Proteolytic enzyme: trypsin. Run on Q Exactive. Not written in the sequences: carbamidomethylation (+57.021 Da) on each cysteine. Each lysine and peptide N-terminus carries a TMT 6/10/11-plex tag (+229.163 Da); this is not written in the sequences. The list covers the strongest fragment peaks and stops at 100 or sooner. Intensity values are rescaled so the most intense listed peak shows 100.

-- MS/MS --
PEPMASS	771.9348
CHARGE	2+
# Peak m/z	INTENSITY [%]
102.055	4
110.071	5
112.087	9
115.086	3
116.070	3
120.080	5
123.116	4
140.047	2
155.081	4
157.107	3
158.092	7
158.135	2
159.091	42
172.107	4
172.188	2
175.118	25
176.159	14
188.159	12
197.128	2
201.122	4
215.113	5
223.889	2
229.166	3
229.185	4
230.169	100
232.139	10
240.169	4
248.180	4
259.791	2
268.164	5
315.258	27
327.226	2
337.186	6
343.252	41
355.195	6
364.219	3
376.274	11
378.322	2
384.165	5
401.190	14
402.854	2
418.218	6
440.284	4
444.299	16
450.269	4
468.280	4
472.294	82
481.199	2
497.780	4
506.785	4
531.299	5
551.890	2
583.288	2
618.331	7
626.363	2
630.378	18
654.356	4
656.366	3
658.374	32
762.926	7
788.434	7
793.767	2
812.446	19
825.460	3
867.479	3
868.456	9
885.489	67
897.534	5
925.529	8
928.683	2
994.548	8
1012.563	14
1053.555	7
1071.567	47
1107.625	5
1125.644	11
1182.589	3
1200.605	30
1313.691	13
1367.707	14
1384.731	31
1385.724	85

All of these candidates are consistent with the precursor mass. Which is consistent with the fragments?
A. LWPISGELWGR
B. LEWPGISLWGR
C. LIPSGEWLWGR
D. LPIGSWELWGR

Option B.

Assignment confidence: 99%
Peak labels: 102.055 -> immonium E, 112.087 -> immonium R-NH3, 155.081 -> int. PG, 157.107 -> y1-H2O, 158.092 -> y1-NH3, 159.091 -> immonium W, 175.118 -> y1, 201.122 -> int. IS, 215.113 -> y2-NH3, 230.169 -> whole tag, 232.139 -> y2, 268.164 -> int. PGI, 315.258 -> a1, 343.252 -> b1, 355.195 -> int. PGIS, 401.190 -> y3-NH3, 418.218 -> y3, 444.299 -> a2, 468.280 -> int. PGISL, 472.294 -> b2, 531.299 -> y4, 618.331 -> y5, 630.378 -> a3, 654.356 -> int. PGISLW, 658.374 -> b3, 762.926 -> prec-H2O++, 788.434 -> y7, 812.446 -> b5, 867.479 -> y8-H2O, 868.456 -> y8-NH3, 885.489 -> y8, 897.534 -> a6, 925.529 -> b6, 994.548 -> b7-H2O, 1012.563 -> b7, 1053.555 -> y9-H2O, 1071.567 -> y9, 1107.625 -> b8-H2O, 1125.644 -> b8, 1182.589 -> y10-H2O, 1200.605 -> y10